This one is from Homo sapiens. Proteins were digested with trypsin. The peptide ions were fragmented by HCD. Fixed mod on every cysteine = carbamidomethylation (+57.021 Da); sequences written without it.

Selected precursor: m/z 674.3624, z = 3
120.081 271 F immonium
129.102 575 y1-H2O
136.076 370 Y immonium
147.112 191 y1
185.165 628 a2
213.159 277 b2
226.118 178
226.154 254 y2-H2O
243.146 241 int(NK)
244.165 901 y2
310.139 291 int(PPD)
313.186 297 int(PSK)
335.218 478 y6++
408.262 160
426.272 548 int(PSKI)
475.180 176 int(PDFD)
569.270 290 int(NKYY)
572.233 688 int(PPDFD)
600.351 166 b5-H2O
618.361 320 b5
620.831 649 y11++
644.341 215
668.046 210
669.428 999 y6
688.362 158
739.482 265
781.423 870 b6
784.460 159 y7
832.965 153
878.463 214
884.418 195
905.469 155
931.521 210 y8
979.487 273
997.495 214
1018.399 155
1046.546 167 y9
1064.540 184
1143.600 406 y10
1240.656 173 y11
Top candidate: VLNKYYPPDFDPSKIPK
Estimated probability: 0.99
Elemental formula: C97H145N21O26; Error: -0.8 ppm; Share of listed intensity explained: 80%; Bonds covered: 10 of 16; Protein match: Splicing factor YJU2 (YJU2, Q9BW85); Neutral mass: 2020.065 Da